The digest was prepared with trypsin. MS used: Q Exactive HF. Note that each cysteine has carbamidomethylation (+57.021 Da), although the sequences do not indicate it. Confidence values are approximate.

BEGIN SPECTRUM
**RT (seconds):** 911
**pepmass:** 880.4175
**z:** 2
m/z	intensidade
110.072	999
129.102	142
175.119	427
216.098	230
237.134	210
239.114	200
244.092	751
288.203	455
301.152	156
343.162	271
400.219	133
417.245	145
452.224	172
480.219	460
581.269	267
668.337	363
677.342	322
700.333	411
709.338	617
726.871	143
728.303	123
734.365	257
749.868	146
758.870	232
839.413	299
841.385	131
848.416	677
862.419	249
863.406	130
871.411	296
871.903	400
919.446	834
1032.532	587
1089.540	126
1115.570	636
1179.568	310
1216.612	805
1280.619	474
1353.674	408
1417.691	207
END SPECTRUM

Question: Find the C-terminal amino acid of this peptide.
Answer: The residue is arginine (R).

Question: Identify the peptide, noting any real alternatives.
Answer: NEVHTM[Oxidation]LGQSTEEIR
Reliability: 0.99

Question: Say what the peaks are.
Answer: immonium H 110.072, y1 175.119, a2 216.098, VH internal 237.134, HT internal 239.114, b2 244.092, y2 288.203, b3 343.162, y3-NH3 400.219, y3 417.245, a4 452.224, b4 480.219, b5 581.269, y12-CH4SO^2 677.342, y12-H2O^2 700.333, y12^2 709.338, y13-CH4SO^2 726.871, b6 728.303, y6 734.365, y13-H2O^2 749.868, y13^2 758.870, b7 841.385, parent-CH4SO^2 848.416, y7 862.419, parent-H2O^2 871.411, parent-NH3^2 871.903, y8 919.446, y9 1032.532, y10-CH4SO 1115.570, y10 1179.568, y11-CH4SO 1216.612, y11 1280.619, y12-CH4SO 1353.674

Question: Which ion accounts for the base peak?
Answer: m/z 110.072, ion immonium H, the immonium ion of histidine.